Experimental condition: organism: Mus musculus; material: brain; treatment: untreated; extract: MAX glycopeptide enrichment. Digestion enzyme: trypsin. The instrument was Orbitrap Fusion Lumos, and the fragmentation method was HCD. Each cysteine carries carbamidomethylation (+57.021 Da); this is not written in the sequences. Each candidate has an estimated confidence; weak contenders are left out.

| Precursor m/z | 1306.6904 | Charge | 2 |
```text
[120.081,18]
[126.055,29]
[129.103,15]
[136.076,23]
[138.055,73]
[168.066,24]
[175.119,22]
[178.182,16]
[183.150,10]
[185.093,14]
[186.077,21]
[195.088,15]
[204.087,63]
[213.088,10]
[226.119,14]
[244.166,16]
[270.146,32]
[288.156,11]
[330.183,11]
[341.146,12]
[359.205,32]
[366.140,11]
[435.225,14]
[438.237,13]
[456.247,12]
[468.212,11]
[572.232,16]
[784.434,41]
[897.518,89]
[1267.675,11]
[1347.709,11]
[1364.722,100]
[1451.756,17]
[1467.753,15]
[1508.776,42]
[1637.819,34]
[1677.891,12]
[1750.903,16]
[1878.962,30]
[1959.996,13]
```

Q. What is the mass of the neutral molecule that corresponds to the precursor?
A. That works out to 2611.366 Da: (m/z − 1.00728) × 2.

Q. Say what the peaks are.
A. {"175.12": "y1 +R", "359.21": "y3 +PS", "784.43": "y7", "897.52": "y8 +L", "1267.68": "y12", "1364.72": "y13 +P", "1451.76": "y14 +S", "1508.78": "y15 +G", "1637.82": "y16 +E", "1750.90": "y17 +I", "1878.96": "y19 +GA", "288.16": "b3 +STV", "435.23": "b4 +F", "270.15": "b3-H2O", "185.09": "int(SP)", "226.12": "int(QP)", "468.21": "int(PPSAD)", "120.08": "Imm-F"}

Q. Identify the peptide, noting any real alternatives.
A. STVFLSVGAIEGSPPSADLPSLQPSR (confidence 99%)